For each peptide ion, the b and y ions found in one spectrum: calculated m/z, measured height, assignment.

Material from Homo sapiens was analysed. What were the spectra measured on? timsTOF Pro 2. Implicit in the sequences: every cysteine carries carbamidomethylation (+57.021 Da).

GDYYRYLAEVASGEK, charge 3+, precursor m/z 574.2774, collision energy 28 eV
295.661	36	y6++
333.177	30	y3
336.119	22	b3
395.701	34	y8++
420.209	11	y4
466.219	28	b7++
491.246	71	y5
501.738	37	b8++
566.259	41	b9++
590.314	58	y6
611.825	23	y11++
655.283	100	b5
693.357	45	y12++
694.828	9	b12++
719.357	89	y7
774.888	75	y13++
790.394	41	y8
818.347	20	b6
903.478	23	y9
931.431	25	b7
1002.468	45	b8
1066.542	20	y10
1131.510	14	b9
1230.579	28	b10

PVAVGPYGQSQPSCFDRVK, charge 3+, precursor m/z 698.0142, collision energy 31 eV
268.166	33	b3
367.234	41	b4
402.282	36	y3
424.255	29	b5
504.750	25	y8++
517.309	6	y4
612.296	27	y10++
664.378	5	y5
684.372	32	b7
741.393	14	b8
786.367	3	y13++
834.894	38	y14++
863.404	100	y15++
869.452	10	b9
911.440	23	y7
912.939	36	y16++
948.457	62	y17++
956.484	16	b10
997.991	20	y18++
1008.493	23	y8
1084.542	23	b11
1223.584	10	y10
1351.642	11	y11
1428.658	16	b14

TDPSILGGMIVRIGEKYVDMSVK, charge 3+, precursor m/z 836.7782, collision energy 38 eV
401.167	37	b4
464.254	50	y4
514.251	26	b5
627.335	38	b6
684.356	14	b7
762.416	9	y13++
818.958	36	y14++
834.461	68	b16++
841.412	54	y7
884.478	18	y15++
912.989	100	y16++
915.993	32	b17++
941.500	56	y17++
969.507	22	y8
985.502	17	b10
998.042	73	y18++
1054.584	37	y19++
1084.571	8	b11
1098.100	19	y20++
1132.077	22	b21++
1146.626	24	y21++
1204.140	60	y22++
1410.777	4	b14

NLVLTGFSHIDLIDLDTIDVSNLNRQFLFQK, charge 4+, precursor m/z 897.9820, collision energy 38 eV
228.134	57	b2
327.203	100	b3
440.287	24	b4
599.317	50	b11++
654.365	46	y10++
655.859	42	b12++
712.401	38	b13++
769.914	46	b14++
804.928	41	y13++
826.456	59	b15++
832.456	76	b8
911.994	36	y15++
934.494	35	b17++
969.508	66	y16++
969.515	39	b9
1026.050	38	y17++
1080.595	66	y8
1082.599	61	b10
1083.563	37	y18++
1140.105	22	y19++
1141.599	30	b21++
1196.647	30	y20++
1197.626	62	b11
1254.161	33	y21++
1255.163	34	b23++
1310.703	32	y22++
1310.710	33	b12
1422.748	40	y24++

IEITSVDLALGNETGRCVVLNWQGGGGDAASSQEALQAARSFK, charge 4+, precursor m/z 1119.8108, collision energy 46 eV
243.134	57	b2
457.266	98	b4
643.366	45	b6
782.908	47	y15++
807.447	85	y7
871.477	41	b8
942.514	66	b9
954.464	65	y20++
964.991	100	b18++
1018.493	62	y21++
1055.598	37	b10
1111.533	44	y22++
1120.611	91	y10
1128.089	45	b21++
1168.554	89	y23++
1225.096	66	y24++
1422.734	37	y13

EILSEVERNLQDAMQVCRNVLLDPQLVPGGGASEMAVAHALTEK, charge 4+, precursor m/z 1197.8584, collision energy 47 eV
698.383	39	y6
769.420	59	y7
813.401	100	y17++
814.901	62	b14++
862.935	73	y18++
878.930	81	b15++
1032.033	34	y21++
1086.530	27	b18++
1146.089	63	y23++
1193.086	57	b20++
1199.609	93	y11
1249.628	39	b21++
1286.641	26	y12
1306.170	97	b22++
1363.684	29	b23++
1412.210	50	b24++
1426.717	23	b12
1532.781	11	b26++
1582.316	27	b27++
1625.795	33	y17

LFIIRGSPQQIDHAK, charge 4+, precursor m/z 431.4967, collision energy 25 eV
218.150	54	y2
261.160	49	b2
355.209	31	y3
470.236	67	y4
583.320	49	y5
618.826	61	y11++
643.429	29	b5
675.368	53	y12++
711.378	100	y6
731.910	52	y13++
787.482	43	b7
839.437	25	y7
936.490	40	y8
1012.594	24	b9

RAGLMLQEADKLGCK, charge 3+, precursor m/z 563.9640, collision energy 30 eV
307.143	40	y2
321.691	54	b6++
364.165	43	y3
396.208	53	y7++
398.251	71	b4
450.242	45	b8++
460.729	41	y8++
477.249	24	y4
485.761	53	b9++
529.292	100	b5
605.344	33	y5
607.322	44	b11++
642.376	61	b6
646.820	40	y11++
692.374	44	b13++
703.363	30	y12++
720.371	29	y6
770.434	33	b7
772.390	36	b14++
791.408	45	y7
899.477	19	b8
920.451	33	y8
970.514	25	b9
1048.509	22	y9
1085.541	26	b10
1161.593	23	y10
1213.636	12	b11
1292.634	22	y11

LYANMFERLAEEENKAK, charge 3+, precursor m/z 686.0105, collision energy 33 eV
277.155	12	b2
346.245	1	y3
348.192	9	b3
424.211	1	y7++
459.730	11	y8++
460.288	3	y4
462.235	6	b4
513.247	10	b8++
569.789	8	b9++
589.330	8	y5
593.275	8	b5
594.323	6	y10++
605.308	4	b10++
658.844	10	y11++
669.829	5	b11++
718.373	7	y6
732.378	30	y12++
734.350	2	b12++
740.344	3	b6
797.898	16	y13++
847.416	10	y7
854.920	34	y14++
855.893	13	b14++
890.438	100	y15++
918.453	8	y8
919.941	2	b15++
955.459	2	b16++
971.970	36	y16++
1031.537	2	y9
1138.571	3	b9
1187.638	3	y10
1209.609	5	b10
1463.749	1	y12

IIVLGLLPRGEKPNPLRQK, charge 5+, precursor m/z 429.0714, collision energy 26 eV
426.756	99	y7++
641.409	36	y5
710.413	100	y12++
755.452	45	y6
852.007	74	y15++
852.505	61	y7
908.549	57	y16++

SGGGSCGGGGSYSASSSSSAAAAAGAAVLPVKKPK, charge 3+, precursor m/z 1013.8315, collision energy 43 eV
506.166	91	b6
620.209	42	b8
696.477	74	y6
906.023	73	y20++
984.348	81	b12
985.057	81	y22++
1028.573	49	y23++
1107.725	73	y11
1210.643	69	y27++
1239.153	82	y28++
1267.664	100	y29++

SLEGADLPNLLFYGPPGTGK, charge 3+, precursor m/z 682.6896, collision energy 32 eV
230.132	72	y5++
459.256	45	y5
556.309	54	y6
575.319	35	y11++
613.330	38	y7
632.340	24	y12++
686.336	100	b7
776.394	32	y8
783.388	61	b8
830.441	28	y16++
897.431	45	b9
923.462	71	y9
923.473	25	y18++
1010.515	22	b10
1036.546	26	y10
1360.726	33	y13